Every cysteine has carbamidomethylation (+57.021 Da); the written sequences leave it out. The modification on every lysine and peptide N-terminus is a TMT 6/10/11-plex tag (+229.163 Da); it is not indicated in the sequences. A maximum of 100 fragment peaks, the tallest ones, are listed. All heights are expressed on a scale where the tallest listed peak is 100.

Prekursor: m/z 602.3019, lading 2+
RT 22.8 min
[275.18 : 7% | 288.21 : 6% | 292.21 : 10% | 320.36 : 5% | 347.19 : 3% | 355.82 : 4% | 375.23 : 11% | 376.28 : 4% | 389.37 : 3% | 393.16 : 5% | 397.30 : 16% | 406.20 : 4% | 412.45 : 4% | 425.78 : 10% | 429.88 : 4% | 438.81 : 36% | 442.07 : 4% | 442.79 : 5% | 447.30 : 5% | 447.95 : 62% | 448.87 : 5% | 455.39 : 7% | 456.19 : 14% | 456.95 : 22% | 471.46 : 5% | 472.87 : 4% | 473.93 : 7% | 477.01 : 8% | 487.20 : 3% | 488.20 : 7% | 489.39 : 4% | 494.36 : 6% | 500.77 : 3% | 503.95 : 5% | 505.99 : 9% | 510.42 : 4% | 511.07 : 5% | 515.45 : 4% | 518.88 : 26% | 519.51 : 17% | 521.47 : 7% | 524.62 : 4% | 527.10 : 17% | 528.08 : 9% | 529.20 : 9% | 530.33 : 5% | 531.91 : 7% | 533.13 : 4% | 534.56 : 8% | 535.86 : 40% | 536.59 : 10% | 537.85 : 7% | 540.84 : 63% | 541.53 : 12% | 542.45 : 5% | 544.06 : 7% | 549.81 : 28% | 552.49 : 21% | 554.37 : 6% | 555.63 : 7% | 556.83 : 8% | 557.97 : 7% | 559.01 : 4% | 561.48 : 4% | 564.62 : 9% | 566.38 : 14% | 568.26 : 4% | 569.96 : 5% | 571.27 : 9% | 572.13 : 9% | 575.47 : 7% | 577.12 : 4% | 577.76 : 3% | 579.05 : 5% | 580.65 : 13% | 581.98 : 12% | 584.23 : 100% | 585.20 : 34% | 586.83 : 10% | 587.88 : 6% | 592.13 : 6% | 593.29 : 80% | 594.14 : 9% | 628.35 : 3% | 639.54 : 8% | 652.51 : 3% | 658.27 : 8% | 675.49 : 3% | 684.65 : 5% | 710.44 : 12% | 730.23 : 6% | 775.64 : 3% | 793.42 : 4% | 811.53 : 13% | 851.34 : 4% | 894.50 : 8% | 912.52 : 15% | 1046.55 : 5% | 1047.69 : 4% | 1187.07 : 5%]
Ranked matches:
  NAHSATTWS, 0.95
Modified residues: only the fixed ones
Calculated mass: 1202.5883 Da
Precursor mass error: +0.8 ppm
Intensity explained: 21%
Protein match: Streptavidin (P22629)
Protein positions: 109-117
Peptide ends: one end was not made by the enzyme
Stretches of unproven order: N1-H3, W8-S9
Peak annotations:
292.21: y2
393.16: y3
494.36: y4
652.51: y6
552.49: b3
639.54: b4
710.44: b5
811.53: b6
912.52: b7
456.95: b7++
375.23: y3-H2O
397.30: b2-H2O
534.56: b3-H2O
793.42: b6-H2O
894.50: b7-H2O
593.29: parent-H2O++

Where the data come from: Species sampled: Mus musculus. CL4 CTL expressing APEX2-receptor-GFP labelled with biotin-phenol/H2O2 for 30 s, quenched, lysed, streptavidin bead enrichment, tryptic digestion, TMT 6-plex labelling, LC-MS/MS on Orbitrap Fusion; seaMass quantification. The sample: strain: CL4 TCR transgenic BALB/c; material: CD8+ cytotoxic T cells; medium: IL-2 medium; extract: streptavidin pull-down of APEX2 biotinylated proteins. The proteins underwent trypsin digestion. Instrument used: Orbitrap Fusion. Fragmentation used: CID. Fragment masses are of low resolution, good to about 0.5 m/z.